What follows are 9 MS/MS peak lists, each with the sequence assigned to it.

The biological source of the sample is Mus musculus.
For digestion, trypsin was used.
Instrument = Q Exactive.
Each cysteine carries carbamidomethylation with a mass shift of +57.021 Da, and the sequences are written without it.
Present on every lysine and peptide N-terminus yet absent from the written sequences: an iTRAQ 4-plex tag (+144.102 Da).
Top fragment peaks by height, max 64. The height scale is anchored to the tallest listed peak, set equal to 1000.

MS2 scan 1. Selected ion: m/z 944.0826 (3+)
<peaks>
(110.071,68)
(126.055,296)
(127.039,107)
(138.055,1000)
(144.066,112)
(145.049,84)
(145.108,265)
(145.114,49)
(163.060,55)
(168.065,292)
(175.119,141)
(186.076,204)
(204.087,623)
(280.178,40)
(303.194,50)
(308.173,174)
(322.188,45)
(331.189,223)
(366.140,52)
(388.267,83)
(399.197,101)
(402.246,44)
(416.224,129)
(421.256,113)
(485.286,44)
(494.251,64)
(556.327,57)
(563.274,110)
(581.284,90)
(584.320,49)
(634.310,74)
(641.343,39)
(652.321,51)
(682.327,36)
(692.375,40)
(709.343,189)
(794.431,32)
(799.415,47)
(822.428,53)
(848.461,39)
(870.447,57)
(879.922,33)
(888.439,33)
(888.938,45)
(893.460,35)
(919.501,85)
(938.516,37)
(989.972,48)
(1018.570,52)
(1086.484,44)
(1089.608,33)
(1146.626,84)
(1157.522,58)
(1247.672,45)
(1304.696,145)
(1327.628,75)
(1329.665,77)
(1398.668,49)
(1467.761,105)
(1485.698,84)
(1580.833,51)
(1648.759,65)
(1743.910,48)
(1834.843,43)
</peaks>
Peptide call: WYSAGLASN(HexNAc2Hex4)SSWFR
Estimated confidence: probable, 90%
Lower-ranked matches: none
PTMs: an N-glycan of composition HexNAc2Hex4 on N9
Monoisotopic mass: 2829.2249 Da
Precursor error: +0.4 ppm
Taxon: Mus musculus
What each peak is:
<peaks>
(110.071,68) <unknown>
(126.055,296) <unknown>
(127.039,107) <unknown>
(138.055,1000) <ox HexNAc fragment>
(144.066,112) <ox HexNAc fragment>
(145.049,84) <unknown>
(145.108,265) <tag ion>
(145.114,49) <unknown>
(163.060,55) <unknown>
(168.065,292) <ox HexNAc-2H2O>
(175.119,141) <y1>
(186.076,204) <ox HexNAc-H2O>
(204.087,623) <ox HexNAc>
(280.178,40) <unknown>
(303.194,50) <a1>
(308.173,174) <unknown>
(322.188,45) <y2>
(331.189,223) <b1>
(366.140,52) <ox HexHexNAc>
(388.267,83) <unknown>
(399.197,101) <y11+++>
(402.246,44) <unknown>
(416.224,129) <unknown>
(421.256,113) <unknown>
(485.286,44) <unknown>
(494.251,64) <b2>
(556.327,57) <unknown>
(563.274,110) <b3-H2O>
(581.284,90) <b3>
(584.320,49) <unknown>
(634.310,74) <b4-H2O>
(641.343,39) <unknown>
(652.321,51) <b4>
(682.327,36) <y5>
(692.375,40) <unknown>
(709.343,189) <b5>
(794.431,32) <a6>
(799.415,47) <unknown>
(822.428,53) <b6>
(848.461,39) <unknown>
(870.447,57) <unknown>
(879.922,33) <unknown>
(888.439,33) <Y0++>
(888.938,45) <Y0++ iso1>
(893.460,35) <b7>
(919.501,85) <unknown>
(938.516,37) <unknown>
(989.972,48) <Y1++>
(1018.570,52) <unknown>
(1086.484,44) <unknown>
(1089.608,33) <unknown>
(1146.626,84) <unknown>
(1157.522,58) <unknown>
(1247.672,45) <unknown>
(1304.696,145) <unknown>
(1327.628,75) <unknown>
(1329.665,77) <unknown>
(1398.668,49) <unknown>
(1467.761,105) <unknown>
(1485.698,84) <unknown>
(1580.833,51) <unknown>
(1648.759,65) <unknown>
(1743.910,48) <unknown>
(1834.843,43) <unknown>
</peaks>

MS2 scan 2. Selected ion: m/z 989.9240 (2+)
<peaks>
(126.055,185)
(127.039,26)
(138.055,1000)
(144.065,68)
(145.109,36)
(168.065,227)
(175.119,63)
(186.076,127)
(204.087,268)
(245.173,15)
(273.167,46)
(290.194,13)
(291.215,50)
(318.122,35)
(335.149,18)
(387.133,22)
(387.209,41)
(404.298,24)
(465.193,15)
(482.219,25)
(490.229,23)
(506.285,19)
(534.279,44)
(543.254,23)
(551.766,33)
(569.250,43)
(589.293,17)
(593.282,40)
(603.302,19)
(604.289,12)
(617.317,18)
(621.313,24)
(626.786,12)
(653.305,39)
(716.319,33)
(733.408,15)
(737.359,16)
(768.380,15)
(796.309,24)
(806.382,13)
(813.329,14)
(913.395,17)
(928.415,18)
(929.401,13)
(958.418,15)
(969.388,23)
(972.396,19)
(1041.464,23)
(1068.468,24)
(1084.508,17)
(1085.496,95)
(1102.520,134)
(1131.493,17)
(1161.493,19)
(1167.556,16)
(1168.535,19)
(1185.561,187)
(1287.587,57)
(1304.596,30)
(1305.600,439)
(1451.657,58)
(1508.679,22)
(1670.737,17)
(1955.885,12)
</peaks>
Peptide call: QN(HexNAc2Hex2Fuc1)FSFCR
Estimated confidence: probable, 90%
Lower-ranked matches: none
PTMs: an N-glycan of composition HexNAc2Hex2Fuc1 on N2
Monoisotopic mass: 1977.8371 Da
Precursor error: -1.8 ppm
Taxon: Mus musculus
What each peak is:
<peaks>
(126.055,185) <unknown>
(127.039,26) <unknown>
(138.055,1000) <ox HexNAc fragment>
(144.065,68) <ox HexNAc fragment>
(145.109,36) <tag ion>
(168.065,227) <ox HexNAc-2H2O>
(175.119,63) <y1>
(186.076,127) <ox HexNAc-H2O>
(204.087,268) <ox HexNAc>
(245.173,15) <a1>
(273.167,46) <b1>
(290.194,13) <unknown>
(291.215,50) <unknown>
(318.122,35) <y2-NH3>
(335.149,18) <y2>
(387.133,22) <unknown>
(387.209,41) <b2>
(404.298,24) <unknown>
(465.193,15) <y3-NH3>
(482.219,25) <y3>
(490.229,23) <unknown>
(506.285,19) <a3>
(534.279,44) <b3>
(543.254,23) <unknown>
(551.766,33) <Y0++>
(569.250,43) <y4>
(589.293,17) <unknown>
(593.282,40) <unknown>
(603.302,19) <b4-H2O>
(604.289,12) <b4-NH3>
(617.317,18) <unknown>
(621.313,24) <b4>
(626.786,12) <unknown>
(653.305,39) <Y1++>
(716.319,33) <y5>
(733.408,15) <unknown>
(737.359,16) <unknown>
(768.380,15) <b5>
(796.309,24) <unknown>
(806.382,13) <unknown>
(813.329,14) <y6-NH3>
(913.395,17) <unknown>
(928.415,18) <b6>
(929.401,13) <unknown>
(958.418,15) <unknown>
(969.388,23) <unknown>
(972.396,19) <unknown>
(1041.464,23) <unknown>
(1068.468,24) <unknown>
(1084.508,17) <unknown>
(1085.496,95) <unknown>
(1102.520,134) <Y0>
(1131.493,17) <unknown>
(1161.493,19) <unknown>
(1167.556,16) <unknown>
(1168.535,19) <unknown>
(1185.561,187) <unknown>
(1287.587,57) <unknown>
(1304.596,30) <unknown>
(1305.600,439) <Y1>
(1451.657,58) <Y1+Fuc>
(1508.679,22) <Y2>
(1670.737,17) <Y3>
(1955.885,12) <unknown>
</peaks>

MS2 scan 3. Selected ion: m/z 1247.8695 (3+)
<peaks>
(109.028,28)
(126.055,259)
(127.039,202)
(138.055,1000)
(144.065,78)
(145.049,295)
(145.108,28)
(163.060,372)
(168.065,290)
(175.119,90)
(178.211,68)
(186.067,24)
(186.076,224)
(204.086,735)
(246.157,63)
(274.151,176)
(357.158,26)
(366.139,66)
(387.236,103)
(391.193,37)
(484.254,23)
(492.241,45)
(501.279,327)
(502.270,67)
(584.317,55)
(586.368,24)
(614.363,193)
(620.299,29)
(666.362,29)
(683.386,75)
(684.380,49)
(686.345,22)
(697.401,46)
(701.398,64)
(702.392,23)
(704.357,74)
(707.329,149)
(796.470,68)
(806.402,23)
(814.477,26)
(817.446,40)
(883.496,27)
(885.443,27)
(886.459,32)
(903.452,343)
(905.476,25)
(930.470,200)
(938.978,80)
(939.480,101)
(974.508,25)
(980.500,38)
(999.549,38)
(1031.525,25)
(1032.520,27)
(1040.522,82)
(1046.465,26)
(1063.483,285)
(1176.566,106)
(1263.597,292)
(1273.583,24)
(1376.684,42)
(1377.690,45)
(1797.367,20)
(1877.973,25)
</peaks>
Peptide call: ELN(HexNAc2Hex9)ISICPVSQTSER
Estimated confidence: probable, 90%
Lower-ranked matches: none
PTMs: an N-glycan of composition HexNAc2Hex9 on N3
Monoisotopic mass: 3740.5824 Da
Precursor error: +1.1 ppm
Taxon: Mus musculus
What each peak is:
<peaks>
(109.028,28) <unknown>
(126.055,259) <unknown>
(127.039,202) <unknown>
(138.055,1000) <ox HexNAc fragment>
(144.065,78) <ox HexNAc fragment>
(145.049,295) <unknown>
(145.108,28) <tag ion>
(163.060,372) <unknown>
(168.065,290) <ox HexNAc-2H2O>
(175.119,90) <y1>
(178.211,68) <unknown>
(186.067,24) <unknown>
(186.076,224) <ox HexNAc-H2O>
(204.086,735) <ox HexNAc>
(246.157,63) <a1>
(274.151,176) <b1>
(357.158,26) <int CPV>
(366.139,66) <ox HexHexNAc>
(387.236,103) <b2>
(391.193,37) <y3>
(484.254,23) <b3-NH3>
(492.241,45) <y4>
(501.279,327) <b3>
(502.270,67) <unknown>
(584.317,55) <unknown>
(586.368,24) <a4>
(614.363,193) <b4>
(620.299,29) <y5>
(666.362,29) <unknown>
(683.386,75) <b5-H2O>
(684.380,49) <unknown>
(686.345,22) <unknown>
(697.401,46) <unknown>
(701.398,64) <b5>
(702.392,23) <unknown>
(704.357,74) <unknown>
(707.329,149) <y6>
(796.470,68) <b6-H2O>
(806.402,23) <y7>
(814.477,26) <b6>
(817.446,40) <unknown>
(883.496,27) <unknown>
(885.443,27) <y8-H2O>
(886.459,32) <unknown>
(903.452,343) <y8>
(905.476,25) <unknown>
(930.470,200) <unknown>
(938.978,80) <Y0++>
(939.480,101) <Y0++ iso1>
(974.508,25) <b7>
(980.500,38) <unknown>
(999.549,38) <unknown>
(1031.525,25) <unknown>
(1032.520,27) <unknown>
(1040.522,82) <Y1++>
(1046.465,26) <y9-NH3>
(1063.483,285) <y9>
(1176.566,106) <y10>
(1263.597,292) <y11>
(1273.583,24) <unknown>
(1376.684,42) <y12>
(1377.690,45) <y12 iso1>
(1797.367,20) <unknown>
(1877.973,25) <unknown>
</peaks>

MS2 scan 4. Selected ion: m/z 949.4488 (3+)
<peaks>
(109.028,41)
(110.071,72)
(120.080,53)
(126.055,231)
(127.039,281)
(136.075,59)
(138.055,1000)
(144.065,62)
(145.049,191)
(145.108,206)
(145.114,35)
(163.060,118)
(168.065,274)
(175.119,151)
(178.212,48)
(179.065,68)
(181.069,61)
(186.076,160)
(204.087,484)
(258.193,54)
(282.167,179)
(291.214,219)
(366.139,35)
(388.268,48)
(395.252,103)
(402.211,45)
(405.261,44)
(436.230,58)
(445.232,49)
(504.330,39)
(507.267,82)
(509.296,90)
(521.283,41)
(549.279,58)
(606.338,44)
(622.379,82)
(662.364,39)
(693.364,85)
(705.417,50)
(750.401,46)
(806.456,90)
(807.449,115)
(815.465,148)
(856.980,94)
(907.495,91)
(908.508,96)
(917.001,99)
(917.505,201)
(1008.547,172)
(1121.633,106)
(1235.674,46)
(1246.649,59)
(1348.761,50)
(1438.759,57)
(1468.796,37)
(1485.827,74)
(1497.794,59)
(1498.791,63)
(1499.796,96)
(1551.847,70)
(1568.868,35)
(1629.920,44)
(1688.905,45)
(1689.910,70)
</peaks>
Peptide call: HIN(HexNAc2Hex5)LTTLSVAGGFR
Estimated confidence: probable, 90%
Lower-ranked matches: none
PTMs: an N-glycan of composition HexNAc2Hex5 on N3
Monoisotopic mass: 2845.3349 Da
Precursor error: -3.6 ppm
Taxon: Mus musculus
What each peak is:
<peaks>
(109.028,41) <unknown>
(110.071,72) <imm. H>
(120.080,53) <imm. F>
(126.055,231) <unknown>
(127.039,281) <unknown>
(136.075,59) <unknown>
(138.055,1000) <ox HexNAc fragment>
(144.065,62) <ox HexNAc fragment>
(145.049,191) <unknown>
(145.108,206) <tag ion>
(145.114,35) <unknown>
(163.060,118) <unknown>
(168.065,274) <ox HexNAc-2H2O>
(175.119,151) <y1>
(178.212,48) <unknown>
(179.065,68) <unknown>
(181.069,61) <unknown>
(186.076,160) <ox HexNAc-H2O>
(204.087,484) <ox HexNAc>
(258.193,54) <unknown>
(282.167,179) <b1>
(291.214,219) <unknown>
(366.139,35) <ox HexHexNAc>
(388.268,48) <unknown>
(395.252,103) <b2>
(402.211,45) <unknown>
(405.261,44) <unknown>
(436.230,58) <y4>
(445.232,49) <unknown>
(504.330,39) <unknown>
(507.267,82) <y5>
(509.296,90) <b3>
(521.283,41) <unknown>
(549.279,58) <unknown>
(606.338,44) <y6>
(622.379,82) <b4>
(662.364,39) <unknown>
(693.364,85) <y7>
(705.417,50) <b5-H2O>
(750.401,46) <unknown>
(806.456,90) <y8>
(807.449,115) <b6-NH3>
(815.465,148) <Y0++>
(856.980,94) <unknown>
(907.495,91) <y9>
(908.508,96) <unknown>
(917.001,99) <Y1++>
(917.505,201) <Y1++ iso1>
(1008.547,172) <y10>
(1121.633,106) <y11>
(1235.674,46) <y12>
(1246.649,59) <unknown>
(1348.761,50) <y13>
(1438.759,57) <unknown>
(1468.796,37) <unknown>
(1485.827,74) <unknown>
(1497.794,59) <unknown>
(1498.791,63) <unknown>
(1499.796,96) <unknown>
(1551.847,70) <unknown>
(1568.868,35) <unknown>
(1629.920,44) <Y0>
(1688.905,45) <unknown>
(1689.910,70) <unknown>
</peaks>

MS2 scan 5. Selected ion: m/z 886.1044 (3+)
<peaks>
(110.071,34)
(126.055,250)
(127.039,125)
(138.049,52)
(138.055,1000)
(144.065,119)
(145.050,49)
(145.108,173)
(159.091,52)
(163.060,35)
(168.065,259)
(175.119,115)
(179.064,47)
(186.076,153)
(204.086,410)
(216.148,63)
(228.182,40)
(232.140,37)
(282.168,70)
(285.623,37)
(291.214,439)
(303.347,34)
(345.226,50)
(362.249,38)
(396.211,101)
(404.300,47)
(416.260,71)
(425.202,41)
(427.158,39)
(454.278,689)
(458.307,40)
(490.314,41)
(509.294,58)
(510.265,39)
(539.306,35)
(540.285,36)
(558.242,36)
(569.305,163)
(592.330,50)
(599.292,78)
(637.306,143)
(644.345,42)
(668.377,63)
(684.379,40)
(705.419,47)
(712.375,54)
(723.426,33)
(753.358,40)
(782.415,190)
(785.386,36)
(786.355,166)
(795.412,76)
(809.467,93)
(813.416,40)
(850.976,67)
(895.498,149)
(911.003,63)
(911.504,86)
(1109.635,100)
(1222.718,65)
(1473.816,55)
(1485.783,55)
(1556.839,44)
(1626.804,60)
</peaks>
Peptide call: HNITIINVDYK carrying about 1038 Da of N-glycan of unsettled composition
Estimated confidence: probable, 90%
Lower-ranked matches: none
What each peak is:
<peaks>
(110.071,34) <imm. H>
(126.055,250) <unknown>
(127.039,125) <unknown>
(138.049,52) <unknown>
(138.055,1000) <ox HexNAc fragment>
(144.065,119) <ox HexNAc fragment>
(145.050,49) <unknown>
(145.108,173) <tag ion>
(159.091,52) <unknown>
(163.060,35) <unknown>
(168.065,259) <ox HexNAc-2H2O>
(175.119,115) <unknown>
(179.064,47) <unknown>
(186.076,153) <ox HexNAc-H2O>
(204.086,410) <ox HexNAc>
(216.148,63) <unknown>
(228.182,40) <unknown>
(232.140,37) <unknown>
(282.168,70) <b1>
(285.623,37) <unknown>
(291.214,439) <y1>
(303.347,34) <unknown>
(345.226,50) <unknown>
(362.249,38) <unknown>
(396.211,101) <b2>
(404.300,47) <unknown>
(416.260,71) <unknown>
(425.202,41) <unknown>
(427.158,39) <unknown>
(454.278,689) <y2>
(458.307,40) <unknown>
(490.314,41) <unknown>
(509.294,58) <b3>
(510.265,39) <unknown>
(539.306,35) <unknown>
(540.285,36) <unknown>
(558.242,36) <unknown>
(569.305,163) <y3>
(592.330,50) <b4-H2O>
(599.292,78) <unknown>
(637.306,143) <unknown>
(644.345,42) <unknown>
(668.377,63) <y4>
(684.379,40) <unknown>
(705.419,47) <b5-H2O>
(712.375,54) <unknown>
(723.426,33) <b5>
(753.358,40) <unknown>
(782.415,190) <y5>
(785.386,36) <unknown>
(786.355,166) <unknown>
(795.412,76) <unknown>
(809.467,93) <Y0++>
(813.416,40) <unknown>
(850.976,67) <unknown>
(895.498,149) <y6>
(911.003,63) <Y1++>
(911.504,86) <Y1++ iso1>
(1109.635,100) <y8>
(1222.718,65) <y9>
(1473.816,55) <unknown>
(1485.783,55) <unknown>
(1556.839,44) <unknown>
(1626.804,60) <unknown>
</peaks>

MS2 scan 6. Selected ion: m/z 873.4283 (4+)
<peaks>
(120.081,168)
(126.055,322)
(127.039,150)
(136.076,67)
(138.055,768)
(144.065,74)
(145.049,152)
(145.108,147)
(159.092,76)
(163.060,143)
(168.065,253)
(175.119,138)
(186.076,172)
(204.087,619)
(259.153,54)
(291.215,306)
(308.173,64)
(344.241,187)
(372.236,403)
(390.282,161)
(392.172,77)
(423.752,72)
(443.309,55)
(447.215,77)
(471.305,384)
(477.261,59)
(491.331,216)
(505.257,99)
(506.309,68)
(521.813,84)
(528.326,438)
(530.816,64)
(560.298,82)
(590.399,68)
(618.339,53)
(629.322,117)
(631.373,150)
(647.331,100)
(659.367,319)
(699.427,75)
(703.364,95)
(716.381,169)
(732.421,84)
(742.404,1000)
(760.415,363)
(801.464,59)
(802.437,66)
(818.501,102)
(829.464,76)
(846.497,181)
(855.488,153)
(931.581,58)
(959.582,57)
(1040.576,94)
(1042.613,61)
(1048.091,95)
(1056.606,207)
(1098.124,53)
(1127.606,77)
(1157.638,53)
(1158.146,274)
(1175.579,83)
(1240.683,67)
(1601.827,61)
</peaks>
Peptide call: RVEGLFLTFSGGN(HexNAc2Hex6)VTVK
Estimated confidence: probable, 90%
Lower-ranked matches: none
PTMs: an N-glycan of composition HexNAc2Hex6 on N13
Monoisotopic mass: 3489.6739 Da
Precursor error: +2.9 ppm
Taxon: Mus musculus
What each peak is:
<peaks>
(120.081,168) <imm. F>
(126.055,322) <unknown>
(127.039,150) <unknown>
(136.076,67) <unknown>
(138.055,768) <ox HexNAc fragment>
(144.065,74) <ox HexNAc fragment>
(145.049,152) <unknown>
(145.108,147) <tag ion>
(159.092,76) <unknown>
(163.060,143) <unknown>
(168.065,253) <ox HexNAc-2H2O>
(175.119,138) <unknown>
(186.076,172) <ox HexNAc-H2O>
(204.087,619) <ox HexNAc>
(259.153,54) <unknown>
(291.215,306) <y1>
(308.173,64) <unknown>
(344.241,187) <unknown>
(372.236,403) <unknown>
(390.282,161) <y2>
(392.172,77) <unknown>
(423.752,72) <b6++>
(443.309,55) <unknown>
(447.215,77) <unknown>
(471.305,384) <unknown>
(477.261,59) <unknown>
(491.331,216) <y3>
(505.257,99) <unknown>
(506.309,68) <unknown>
(521.813,84) <b8-H2O++>
(528.326,438) <unknown>
(530.816,64) <b8++>
(560.298,82) <unknown>
(590.399,68) <y4>
(618.339,53) <unknown>
(629.322,117) <unknown>
(631.373,150) <unknown>
(647.331,100) <unknown>
(659.367,319) <unknown>
(699.427,75) <b5>
(703.364,95) <unknown>
(716.381,169) <unknown>
(732.421,84) <unknown>
(742.404,1000) <unknown>
(760.415,363) <unknown>
(801.464,59) <y7-NH3>
(802.437,66) <b14-H2O++>
(818.501,102) <a6>
(829.464,76) <b6-NH3>
(846.497,181) <b6>
(855.488,153) <unknown>
(931.581,58) <a7>
(959.582,57) <b7>
(1040.576,94) <unknown>
(1042.613,61) <b8-H2O>
(1048.091,95) <unknown>
(1056.606,207) <Y0++>
(1098.124,53) <unknown>
(1127.606,77) <unknown>
(1157.638,53) <unknown>
(1158.146,274) <Y1++>
(1175.579,83) <unknown>
(1240.683,67) <unknown>
(1601.827,61) <unknown>
</peaks>

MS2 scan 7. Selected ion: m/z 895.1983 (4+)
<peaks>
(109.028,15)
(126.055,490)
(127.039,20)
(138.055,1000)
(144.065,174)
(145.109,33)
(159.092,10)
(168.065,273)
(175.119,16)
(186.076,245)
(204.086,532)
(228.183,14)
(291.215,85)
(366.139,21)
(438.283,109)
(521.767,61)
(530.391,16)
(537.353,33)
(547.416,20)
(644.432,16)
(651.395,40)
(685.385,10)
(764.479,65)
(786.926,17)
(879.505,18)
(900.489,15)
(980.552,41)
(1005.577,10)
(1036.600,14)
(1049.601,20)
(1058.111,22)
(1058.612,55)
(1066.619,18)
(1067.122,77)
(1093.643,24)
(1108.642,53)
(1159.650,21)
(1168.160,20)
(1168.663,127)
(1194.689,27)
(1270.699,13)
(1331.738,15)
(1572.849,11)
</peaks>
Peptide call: IKNGTHTLTDINVFK with an N-glycan of about 1445 Da, composition not settled
Estimated confidence: probable, 90%
Lower-ranked matches: none
What each peak is:
<peaks>
(109.028,15) <unknown>
(126.055,490) <unknown>
(127.039,20) <unknown>
(138.055,1000) <ox HexNAc fragment>
(144.065,174) <ox HexNAc fragment>
(145.109,33) <tag ion>
(159.092,10) <unknown>
(168.065,273) <ox HexNAc-2H2O>
(175.119,16) <unknown>
(186.076,245) <ox HexNAc-H2O>
(204.086,532) <ox HexNAc>
(228.183,14) <unknown>
(291.215,85) <y1>
(366.139,21) <ox HexHexNAc>
(438.283,109) <y2>
(521.767,61) <unknown>
(530.391,16) <b2>
(537.353,33) <y3>
(547.416,20) <unknown>
(644.432,16) <b3>
(651.395,40) <y4>
(685.385,10) <b10++>
(764.479,65) <y5>
(786.926,17) <unknown>
(879.505,18) <y6>
(900.489,15) <unknown>
(980.552,41) <y7>
(1005.577,10) <unknown>
(1036.600,14) <unknown>
(1049.601,20) <unknown>
(1058.111,22) <unknown>
(1058.612,55) <unknown>
(1066.619,18) <unknown>
(1067.122,77) <Y0++>
(1093.643,24) <y8>
(1108.642,53) <unknown>
(1159.650,21) <unknown>
(1168.160,20) <unknown>
(1168.663,127) <Y1++>
(1194.689,27) <y9>
(1270.699,13) <unknown>
(1331.738,15) <y10>
(1572.849,11) <unknown>
</peaks>

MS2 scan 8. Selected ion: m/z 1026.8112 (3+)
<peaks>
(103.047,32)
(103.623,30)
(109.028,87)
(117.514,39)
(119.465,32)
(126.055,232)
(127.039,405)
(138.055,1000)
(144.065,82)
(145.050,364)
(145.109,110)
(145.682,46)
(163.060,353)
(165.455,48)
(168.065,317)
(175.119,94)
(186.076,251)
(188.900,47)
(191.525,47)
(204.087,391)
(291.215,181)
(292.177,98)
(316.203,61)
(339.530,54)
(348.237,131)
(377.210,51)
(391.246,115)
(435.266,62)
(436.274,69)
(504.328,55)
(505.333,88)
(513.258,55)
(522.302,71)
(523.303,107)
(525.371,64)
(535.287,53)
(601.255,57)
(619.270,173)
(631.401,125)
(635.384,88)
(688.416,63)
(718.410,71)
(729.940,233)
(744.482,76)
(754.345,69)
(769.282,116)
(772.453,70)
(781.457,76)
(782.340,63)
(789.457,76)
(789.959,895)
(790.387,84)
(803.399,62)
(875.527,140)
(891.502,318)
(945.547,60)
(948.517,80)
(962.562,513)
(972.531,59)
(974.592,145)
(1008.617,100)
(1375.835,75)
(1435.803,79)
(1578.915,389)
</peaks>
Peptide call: VKDLMVIN(HexNAc2Hex8)R
Estimated confidence: probable, 90%
Lower-ranked matches: none
PTMs: an N-glycan of composition HexNAc2Hex8 on N8
Monoisotopic mass: 3077.4074 Da
Precursor error: +1.4 ppm
Taxon: Mus musculus
What each peak is:
<peaks>
(103.047,32) <unknown>
(103.623,30) <unknown>
(109.028,87) <unknown>
(117.514,39) <unknown>
(119.465,32) <unknown>
(126.055,232) <unknown>
(127.039,405) <unknown>
(138.055,1000) <ox HexNAc fragment>
(144.065,82) <ox HexNAc fragment>
(145.050,364) <unknown>
(145.109,110) <tag ion>
(145.682,46) <unknown>
(163.060,353) <unknown>
(165.455,48) <unknown>
(168.065,317) <ox HexNAc-2H2O>
(175.119,94) <y1>
(186.076,251) <ox HexNAc-H2O>
(188.900,47) <unknown>
(191.525,47) <unknown>
(204.087,391) <ox HexNAc>
(291.215,181) <unknown>
(292.177,98) <unknown>
(316.203,61) <b3++>
(339.530,54) <unknown>
(348.237,131) <unknown>
(377.210,51) <unknown>
(391.246,115) <unknown>
(435.266,62) <unknown>
(436.274,69) <unknown>
(504.328,55) <unknown>
(505.333,88) <unknown>
(513.258,55) <unknown>
(522.302,71) <unknown>
(523.303,107) <unknown>
(525.371,64) <unknown>
(535.287,53) <unknown>
(601.255,57) <unknown>
(619.270,173) <unknown>
(631.401,125) <b3>
(635.384,88) <unknown>
(688.416,63) <Y0++>
(718.410,71) <unknown>
(729.940,233) <unknown>
(744.482,76) <b4>
(754.345,69) <unknown>
(769.282,116) <unknown>
(772.453,70) <unknown>
(781.457,76) <unknown>
(782.340,63) <unknown>
(789.457,76) <unknown>
(789.959,895) <Y1++>
(790.387,84) <unknown>
(803.399,62) <unknown>
(875.527,140) <b5>
(891.502,318) <Y2++>
(945.547,60) <unknown>
(948.517,80) <unknown>
(962.562,513) <unknown>
(972.531,59) <Y3++>
(974.592,145) <b6>
(1008.617,100) <unknown>
(1375.835,75) <Y0>
(1435.803,79) <unknown>
(1578.915,389) <Y1>
</peaks>

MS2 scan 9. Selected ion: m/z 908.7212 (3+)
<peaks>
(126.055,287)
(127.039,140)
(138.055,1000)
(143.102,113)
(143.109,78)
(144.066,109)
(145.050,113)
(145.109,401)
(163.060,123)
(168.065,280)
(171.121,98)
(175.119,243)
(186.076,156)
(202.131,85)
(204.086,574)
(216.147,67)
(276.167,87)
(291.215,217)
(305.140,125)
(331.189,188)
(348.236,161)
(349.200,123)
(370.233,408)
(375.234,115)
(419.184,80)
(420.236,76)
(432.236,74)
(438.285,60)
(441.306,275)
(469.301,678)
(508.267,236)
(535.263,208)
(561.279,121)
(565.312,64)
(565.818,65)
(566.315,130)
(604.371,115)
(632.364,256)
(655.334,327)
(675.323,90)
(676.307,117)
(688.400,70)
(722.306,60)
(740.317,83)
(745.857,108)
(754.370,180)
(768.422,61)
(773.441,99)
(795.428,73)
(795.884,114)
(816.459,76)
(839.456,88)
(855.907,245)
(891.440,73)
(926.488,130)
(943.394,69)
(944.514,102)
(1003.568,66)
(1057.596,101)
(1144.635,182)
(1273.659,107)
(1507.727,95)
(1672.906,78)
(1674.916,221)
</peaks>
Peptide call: CN(HexNAc2Hex5)YSAIFCGK
Estimated confidence: probable, 90%
Lower-ranked matches: none
PTMs: an N-glycan of composition HexNAc2Hex5 on N2
Monoisotopic mass: 2723.1432 Da
Precursor error: -0.5 ppm
Taxon: Mus musculus
What each peak is:
<peaks>
(126.055,287) <unknown>
(127.039,140) <unknown>
(138.055,1000) <ox HexNAc fragment>
(143.102,113) <unknown>
(143.109,78) <unknown>
(144.066,109) <ox HexNAc fragment>
(145.050,113) <unknown>
(145.109,401) <tag ion>
(163.060,123) <unknown>
(168.065,280) <ox HexNAc-2H2O>
(171.121,98) <unknown>
(175.119,243) <unknown>
(186.076,156) <ox HexNAc-H2O>
(202.131,85) <unknown>
(204.086,574) <ox HexNAc>
(216.147,67) <unknown>
(276.167,87) <unknown>
(291.215,217) <y1>
(305.140,125) <b1>
(331.189,188) <unknown>
(348.236,161) <y2>
(349.200,123) <unknown>
(370.233,408) <unknown>
(375.234,115) <unknown>
(419.184,80) <b2>
(420.236,76) <y6++>
(432.236,74) <unknown>
(438.285,60) <unknown>
(441.306,275) <unknown>
(469.301,678) <unknown>
(508.267,236) <y3>
(535.263,208) <unknown>
(561.279,121) <unknown>
(565.312,64) <unknown>
(565.818,65) <unknown>
(566.315,130) <unknown>
(604.371,115) <unknown>
(632.364,256) <unknown>
(655.334,327) <y4>
(675.323,90) <unknown>
(676.307,117) <unknown>
(688.400,70) <unknown>
(722.306,60) <b5-H2O>
(740.317,83) <b5>
(745.857,108) <unknown>
(754.370,180) <Y0++>
(768.422,61) <y5>
(773.441,99) <unknown>
(795.428,73) <unknown>
(795.884,114) <unknown>
(816.459,76) <unknown>
(839.456,88) <y6>
(855.907,245) <Y1++>
(891.440,73) <unknown>
(926.488,130) <y7>
(943.394,69) <unknown>
(944.514,102) <unknown>
(1003.568,66) <unknown>
(1057.596,101) <unknown>
(1144.635,182) <unknown>
(1273.659,107) <unknown>
(1507.727,95) <Y0>
(1672.906,78) <unknown>
(1674.916,221) <unknown>
</peaks>